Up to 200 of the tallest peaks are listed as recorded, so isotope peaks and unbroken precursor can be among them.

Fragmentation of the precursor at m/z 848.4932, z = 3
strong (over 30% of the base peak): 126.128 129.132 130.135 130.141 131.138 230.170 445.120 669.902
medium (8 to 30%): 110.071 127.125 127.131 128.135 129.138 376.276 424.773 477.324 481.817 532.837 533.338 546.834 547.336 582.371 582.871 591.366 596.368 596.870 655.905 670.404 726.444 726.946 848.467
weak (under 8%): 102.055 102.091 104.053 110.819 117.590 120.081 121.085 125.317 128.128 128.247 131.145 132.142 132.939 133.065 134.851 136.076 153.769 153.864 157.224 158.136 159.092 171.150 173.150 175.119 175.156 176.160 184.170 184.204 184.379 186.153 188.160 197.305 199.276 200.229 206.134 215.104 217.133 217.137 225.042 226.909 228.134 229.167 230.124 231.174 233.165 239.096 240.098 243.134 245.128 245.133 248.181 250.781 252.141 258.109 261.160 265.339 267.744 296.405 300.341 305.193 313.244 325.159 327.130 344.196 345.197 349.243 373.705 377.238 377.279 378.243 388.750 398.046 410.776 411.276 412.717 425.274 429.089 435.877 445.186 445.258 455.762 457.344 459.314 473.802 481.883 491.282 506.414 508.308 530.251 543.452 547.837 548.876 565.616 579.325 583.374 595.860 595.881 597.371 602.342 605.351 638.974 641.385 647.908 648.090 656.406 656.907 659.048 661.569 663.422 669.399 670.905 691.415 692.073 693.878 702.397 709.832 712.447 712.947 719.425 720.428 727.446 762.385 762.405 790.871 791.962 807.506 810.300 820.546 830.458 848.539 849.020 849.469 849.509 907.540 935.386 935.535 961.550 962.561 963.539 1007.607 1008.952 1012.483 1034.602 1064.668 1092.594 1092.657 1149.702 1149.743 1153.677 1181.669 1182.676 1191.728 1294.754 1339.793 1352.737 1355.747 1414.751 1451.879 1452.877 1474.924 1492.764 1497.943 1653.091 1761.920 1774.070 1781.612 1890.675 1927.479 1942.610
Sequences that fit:
#1 (tmt)-FNK(tmt)PFVFLMIEQNTK(tmt) (prob. 99%)
Modifications: a TMT 6/10/11-plex tag on the N-terminus, a TMT 6/10/11-plex tag on K3 and a TMT 6/10/11-plex tag on K15; Monoisotopic mass: 2542.4590 Da; Mass error: -0.5 ppm; Matched intensity: 62%; Backbone bonds with an ion: 12 of 14; Taxon: Homo sapiens; Observed mass: 2542.458 Da; Order taken from the database: P4-F5, I10-E11
Fragment assignments: imm E = 102.055 | imm M = 104.053 | imm F = 120.081 | imm F isotope = 121.085 | reporter ion = 126.128 | reporter ion = 127.125 | reporter ion = 127.131 | reporter ion = 128.128 | reporter ion = 128.135 | reporter ion = 129.132 | reporter ion = 129.138 | reporter ion = 130.135 | reporter ion = 130.141 | reporter ion = 131.138 | reporter ion = 131.145 | reporter ion isotope = 132.142 | intact tag = 230.170 | intact tag isotope = 231.174 | internal PFV = 344.196 | a1 = 349.243 | y1 = 376.276 | b1 = 377.238 | y1 isotope = 377.279 | b1 isotope = 378.243 | b3++ = 424.773 | b3++ isotope = 425.274 | y2-H2O = 459.314 | y2 = 477.324 | b2 = 491.282 | b5++ = 546.834 | b5++ isotope = 547.336 | b5++ 2nd isotope = 547.837 | y3 = 591.366 | b6++ = 596.368 | b6++ isotope = 596.870 | b6++ 2nd isotope = 597.371 | b7++ = 669.902 | b7++ isotope = 670.404 | b7++ 2nd isotope = 670.905 | y4-NH3 = 702.397 | y4 = 719.425 | y4 isotope = 720.428 | b8++ = 726.444 | b8++ isotope = 726.946 | b8++ 2nd isotope = 727.446 | b9++ = 791.962 | a3 = 820.546 | y5-H2O = 830.458 | y6 = 961.550 | y6 isotope = 962.561 | a5 = 1064.668 | y7 = 1092.594 | b5 = 1092.657 | b6 = 1191.728 | y9 = 1352.737 | b8 = 1451.879 | b8 isotope = 1452.877

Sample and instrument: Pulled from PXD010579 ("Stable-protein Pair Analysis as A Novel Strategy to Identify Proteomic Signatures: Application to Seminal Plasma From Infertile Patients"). Sample: Homo sapiens. Recorded for this sample: material: seminal plasma. Digestion enzyme: trypsin. Instrument = LTQ Orbitrap Velos; fragmentation = HCD.